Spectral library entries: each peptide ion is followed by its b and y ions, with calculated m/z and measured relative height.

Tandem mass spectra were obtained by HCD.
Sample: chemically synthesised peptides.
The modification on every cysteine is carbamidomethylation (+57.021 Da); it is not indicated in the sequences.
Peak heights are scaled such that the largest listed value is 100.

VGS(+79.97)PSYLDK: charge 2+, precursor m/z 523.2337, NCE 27
> Masse 147.113 Int. 24 (y1+)
> Masse 157.097 Int. 27 (b2+)
> Masse 262.140 Int. 18 (y2+)
> Masse 324.096 Int. 48 (b3+)
> Masse 361.690 Int. 12 (y6++)
> Masse 375.224 Int. 8 (y3+)
> Masse 538.287 Int. 13 (y4+)
> Masse 625.319 Int. 13 (y5+)
> Masse 722.372 Int. 100 (y6+)
> Masse 889.370 Int. 16 (y7+)
> Masse 946.392 Int. 62 (y8+)

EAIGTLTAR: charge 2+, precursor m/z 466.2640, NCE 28
> Masse 175.119 Int. 3 (y1+)
> Masse 201.087 Int. 24 (b2+)
> Masse 246.156 Int. 4 (y2+)
> Masse 281.171 Int. 1 (y5++)
> Masse 314.171 Int. 2 (b3+)
> Masse 347.204 Int. 17 (y3+)
> Masse 366.224 Int. 4 (y7++)
> Masse 460.288 Int. 25 (y4+)
> Masse 561.336 Int. 20 (y5+)
> Masse 618.357 Int. 100 (y6+)
> Masse 731.441 Int. 28 (y7+)
> Masse 802.478 Int. 3 (y8+)

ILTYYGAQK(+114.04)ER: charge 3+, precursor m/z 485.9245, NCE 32
> Masse 175.119 Int. 11 (y1+)
> Masse 227.175 Int. 19 (b2+)
> Masse 304.162 Int. 15 (y2+)
> Masse 328.223 Int. 3 (b3+)
> Masse 373.201 Int. 2 (y5++)
> Masse 401.712 Int. 2 (y6++)
> Masse 483.244 Int. 22 (y7++)
> Masse 546.299 Int. 28 (y3+)
> Masse 564.775 Int. 5 (y8++)
> Masse 615.299 Int. 2 (y9++)
> Masse 674.358 Int. 27 (y4+)
> Masse 745.395 Int. 24 (y5+)
> Masse 802.417 Int. 100 (y6+)
> Masse 965.480 Int. 88 (y7+)
> Masse 1128.543 Int. 11 (y8+)

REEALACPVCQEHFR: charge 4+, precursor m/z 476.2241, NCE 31
> Masse 175.119 Int. 8 (y1+)
> Masse 286.151 Int. 1 (b2+)
> Masse 300.161 Int. 3 (b5++)
> Masse 322.187 Int. 10 (y2+)
> Masse 335.680 Int. 5 (b6++)
> Masse 358.171 Int. 15 (y8+++)
> Masse 411.515 Int. 4 (y9+++)
> Masse 415.194 Int. 15 (b3+)
> Masse 438.693 Int. 23 (y6++)
> Masse 459.246 Int. 14 (y3+)
> Masse 486.231 Int. 56 (b4+)
> Masse 488.227 Int. 17 (y7++)
> Masse 536.753 Int. 100 (y8++)
> Masse 588.289 Int. 11 (y4+)
> Masse 599.315 Int. 69 (b5+)
> Masse 616.769 Int. 15 (y9++)
> Masse 652.287 Int. 2 (y10++)
> Masse 670.352 Int. 74 (b6+)
> Masse 716.347 Int. 14 (y5+)
> Masse 830.383 Int. 4 (b7+)
> Masse 876.378 Int. 49 (y6+)
> Masse 975.447 Int. 12 (y7+)
> Masse 1072.499 Int. 9 (y8+)

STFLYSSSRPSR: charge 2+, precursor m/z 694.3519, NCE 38
> Masse 175.119 Int. 100 (y1+)
> Masse 189.087 Int. 63 (b2+)
> Masse 336.155 Int. 98 (b3+)
> Masse 359.204 Int. 83 (y3+)
> Masse 388.704 Int. 15 (y7++)
> Masse 449.239 Int. 37 (b4+)
> Masse 470.236 Int. 32 (y8++)
> Masse 526.778 Int. 22 (y9++)
> Masse 600.312 Int. 37 (y10++)
> Masse 650.836 Int. 29 (y11++)
> Masse 689.369 Int. 24 (y6+)
> Masse 776.401 Int. 49 (y7+)
> Masse 939.464 Int. 66 (y8+)
> Masse 1029.500 Int. 17 (b9+)

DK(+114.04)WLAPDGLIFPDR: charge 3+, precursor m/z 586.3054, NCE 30
> Masse 175.119 Int. 15 (y1+)
> Masse 194.103 Int. 3 (y3++)
> Masse 267.637 Int. 7 (y4++)
> Masse 290.146 Int. 2 (y2+)
> Masse 324.179 Int. 2 (y5++)
> Masse 358.172 Int. 6 (b2+)
> Masse 387.199 Int. 52 (y3+)
> Masse 499.241 Int. 3 (b8++)
> Masse 515.272 Int. 19 (y9++)
> Masse 534.267 Int. 100 (y4+)
> Masse 544.251 Int. 8 (b3+)
> Masse 550.790 Int. 5 (y10++)
> Masse 555.783 Int. 2 (b9++)
> Masse 612.325 Int. 2 (b10++)
> Masse 647.351 Int. 68 (y5+)
> Masse 657.336 Int. 11 (b4+)
> Masse 700.372 Int. 3 (y12++)
> Masse 728.373 Int. 29 (b5+)
> Masse 760.435 Int. 3 (y6+)
> Masse 817.457 Int. 13 (y7+)
> Masse 932.484 Int. 11 (y8+)
> Masse 997.474 Int. 22 (b8+)
> Masse 1029.536 Int. 9 (y9+)
> Masse 1100.573 Int. 1 (y10+)
> Masse 1110.558 Int. 19 (b9+)
> Masse 1223.642 Int. 3 (b10+)

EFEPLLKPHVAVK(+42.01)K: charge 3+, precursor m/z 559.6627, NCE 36
> Masse 147.113 Int. 22 (y1+)
> Masse 277.118 Int. 18 (b2+)
> Masse 317.218 Int. 43 (y2+)
> Masse 362.229 Int. 6 (y6++)
> Masse 410.756 Int. 23 (y7++)
> Masse 416.287 Int. 9 (y3+)
> Masse 474.803 Int. 15 (y8++)
> Masse 487.324 Int. 32 (y4+)
> Masse 531.345 Int. 12 (y9++)
> Masse 586.392 Int. 23 (y5+)
> Masse 587.887 Int. 18 (y10++)
> Masse 636.414 Int. 46 (y11++)
> Masse 723.451 Int. 5 (y6+)
> Masse 820.504 Int. 100 (y7+)
> Masse 948.599 Int. 13 (y8+)
> Masse 1061.683 Int. 18 (y9+)

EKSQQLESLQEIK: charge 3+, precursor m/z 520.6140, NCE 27
> Masse 147.113 Int. 9 (y1+)
> Masse 258.145 Int. 1 (b2+)
> Masse 260.197 Int. 10 (y2+)
> Masse 301.151 Int. 4 (b5++)
> Masse 315.695 Int. 4 (y5++)
> Masse 357.693 Int. 4 (b6++)
> Masse 359.211 Int. 4 (y6++)
> Masse 389.239 Int. 9 (y3+)
> Masse 422.214 Int. 2 (b7++)
> Masse 473.235 Int. 5 (b4+)
> Masse 480.274 Int. 4 (y8++)
> Masse 517.298 Int. 31 (y4+)
> Masse 601.294 Int. 20 (b5+)
> Masse 630.382 Int. 18 (y5+)
> Masse 650.823 Int. 1 (b11++)
> Masse 707.365 Int. 1 (b12++)
> Masse 714.378 Int. 7 (b6+)
> Masse 715.896 Int. 2 (y12++)
> Masse 717.414 Int. 100 (y6+)
> Masse 843.421 Int. 3 (b7+)
> Masse 846.457 Int. 71 (y7+)
> Masse 930.453 Int. 3 (b8+)
> Masse 959.541 Int. 13 (y8+)

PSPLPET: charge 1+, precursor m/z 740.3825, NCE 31
> Masse 185.092 Int. 12 (b2+)
> Masse 249.108 Int. 3 (y2+)
> Masse 282.145 Int. 12 (b3+)
> Masse 346.161 Int. 100 (y3+)
> Masse 395.229 Int. 34 (b4+)
> Masse 459.245 Int. 5 (y4+)
> Masse 492.282 Int. 3 (b5+)
> Masse 556.298 Int. 18 (y5+)
> Masse 621.324 Int. 3 (b6+)
> Masse 643.330 Int. 6 (y6+)

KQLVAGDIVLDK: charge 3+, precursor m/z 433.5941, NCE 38
> Masse 147.113 Int. 67 (y1+)
> Masse 257.161 Int. 11 (b2+)
> Masse 262.140 Int. 100 (y2+)
> Masse 370.245 Int. 38 (b3+)
> Masse 375.224 Int. 78 (y3+)
> Masse 469.313 Int. 39 (b4+)
> Masse 474.292 Int. 55 (y4+)
> Masse 540.350 Int. 10 (b5+)
> Masse 587.376 Int. 9 (y5+)
> Masse 597.372 Int. 6 (b6+)
> Masse 702.403 Int. 3 (y6+)
> Masse 712.399 Int. 36 (b7+)
> Masse 759.425 Int. 9 (y7+)
> Masse 825.483 Int. 2 (b8+)
> Masse 830.462 Int. 2 (y8+)